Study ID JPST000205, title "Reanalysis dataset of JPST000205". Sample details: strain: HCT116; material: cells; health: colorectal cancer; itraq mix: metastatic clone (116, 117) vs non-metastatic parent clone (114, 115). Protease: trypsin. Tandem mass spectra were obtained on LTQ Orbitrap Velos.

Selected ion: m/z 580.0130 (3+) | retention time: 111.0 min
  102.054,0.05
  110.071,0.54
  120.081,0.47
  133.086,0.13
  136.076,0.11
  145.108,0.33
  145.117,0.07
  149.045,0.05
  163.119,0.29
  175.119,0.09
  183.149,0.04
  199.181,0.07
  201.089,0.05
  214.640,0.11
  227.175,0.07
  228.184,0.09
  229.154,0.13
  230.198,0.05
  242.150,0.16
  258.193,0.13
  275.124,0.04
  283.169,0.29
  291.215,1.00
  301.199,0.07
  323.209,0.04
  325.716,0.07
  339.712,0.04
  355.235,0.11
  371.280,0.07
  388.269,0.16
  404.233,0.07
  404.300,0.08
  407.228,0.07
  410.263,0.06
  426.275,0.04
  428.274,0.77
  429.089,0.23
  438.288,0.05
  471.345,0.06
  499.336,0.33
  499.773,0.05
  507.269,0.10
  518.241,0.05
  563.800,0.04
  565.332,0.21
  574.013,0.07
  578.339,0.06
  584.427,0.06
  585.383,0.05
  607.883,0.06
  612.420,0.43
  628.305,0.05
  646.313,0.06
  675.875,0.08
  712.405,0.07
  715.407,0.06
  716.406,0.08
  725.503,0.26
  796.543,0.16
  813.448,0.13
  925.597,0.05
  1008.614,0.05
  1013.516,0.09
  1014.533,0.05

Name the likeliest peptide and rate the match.
(+144.10)-ILQLLAETFHHK(+144.10)
Assignment confidence: 99%
Not ruled out: none

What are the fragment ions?
102.054 (immonium E), 110.071 (immonium H), 120.081 (immonium F), 145.108 (cleaved tag), 199.181 (LL-28 internal), 201.089 (AE internal), 214.640 (y2^2), 227.175 (LL internal), 230.198 (a1), 242.150 (LQ internal), 258.193 (b1), 275.124 (HH internal), 283.169 (y3^2), 291.215 (y1), 355.235 (LQL internal), 371.280 (b2), 407.228 (y5^2), 410.263 (y2-18), 428.274 (y2), 471.345 (a3), 499.336 (b3), 507.269 (y7^2), 565.332 (y3), 574.013 (p-18^3), 584.427 (a4), 612.420 (b4), 675.875 (y10-17^2), 712.405 (y4), 715.407 (b11-18^2), 725.503 (b5), 796.543 (b6), 813.448 (y5), 1008.614 (b8-18), 1013.516 (y7)

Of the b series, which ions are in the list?
b1, b2, b3, b4, b5 and b6.

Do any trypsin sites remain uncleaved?
No site was missed.